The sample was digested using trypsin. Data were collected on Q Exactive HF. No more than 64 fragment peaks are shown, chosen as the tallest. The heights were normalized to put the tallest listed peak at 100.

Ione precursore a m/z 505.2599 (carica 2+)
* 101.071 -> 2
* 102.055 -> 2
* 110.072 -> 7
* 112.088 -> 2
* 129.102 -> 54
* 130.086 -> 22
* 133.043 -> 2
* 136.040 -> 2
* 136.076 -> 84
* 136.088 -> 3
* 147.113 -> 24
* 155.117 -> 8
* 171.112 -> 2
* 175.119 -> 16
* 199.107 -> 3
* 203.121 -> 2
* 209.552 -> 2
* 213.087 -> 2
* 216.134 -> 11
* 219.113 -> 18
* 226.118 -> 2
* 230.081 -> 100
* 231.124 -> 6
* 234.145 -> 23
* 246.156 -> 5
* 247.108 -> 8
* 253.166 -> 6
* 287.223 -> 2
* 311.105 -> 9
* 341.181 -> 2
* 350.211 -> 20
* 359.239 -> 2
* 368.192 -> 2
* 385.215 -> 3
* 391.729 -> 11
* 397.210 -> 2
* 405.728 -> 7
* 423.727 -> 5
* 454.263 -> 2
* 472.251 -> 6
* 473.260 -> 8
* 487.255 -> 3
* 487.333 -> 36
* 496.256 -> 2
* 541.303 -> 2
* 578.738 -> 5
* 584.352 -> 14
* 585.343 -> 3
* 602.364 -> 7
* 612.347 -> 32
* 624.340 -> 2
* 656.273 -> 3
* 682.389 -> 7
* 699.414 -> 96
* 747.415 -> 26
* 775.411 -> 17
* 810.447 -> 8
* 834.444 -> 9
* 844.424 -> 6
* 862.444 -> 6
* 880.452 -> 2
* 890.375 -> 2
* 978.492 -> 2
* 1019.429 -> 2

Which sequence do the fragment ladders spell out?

Neutral precursor mass: 1008.505 Da, from m/z 505.2599 at charge 2+.

y series (read from the C-terminus; start 19.018, water plus a proton):
y1 175.119: +156.101 = R
y2 246.156: +71.037 = A
y3 359.239: +113.083 = L/I
y4 487.333: +128.094 = K
y5 602.364: +115.031 = D
y6 699.414: +97.050 = P
Subtract the last y ion from the whole peptide (MH+): 310.10 = perhaps M(+15.99) + Y (order unknown)

Partial sequence: <310.10>PDKLAR. Read L as L or I.

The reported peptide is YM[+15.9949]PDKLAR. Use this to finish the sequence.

310.10 = YM[+15.9949] (calculated 310.099)
Peptide mass: 1008.506 Da (calculated).

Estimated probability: 99%
Peaks accounted for:
* 175.119 = y1
* 246.156 = y2
* 359.239 = y3
* 487.333 = y4
* 602.364 = y5
* 699.414 = y6
* 350.211 = y6^2
* 423.727 = y7^2
* 311.105 = b2
* 584.352 = y5-H2O
* 682.389 = y6-NH3
* 391.729 = y7-CH4SO^2
* 247.108 = b2-CH4SO
* 473.260 = precursor-CH4SO^2
* 496.256 = precursor-H2O^2
* 341.181 = internal PDK
* 454.263 = internal PDKL
* 112.088 = immonium R-NH3
* 136.076 = immonium Y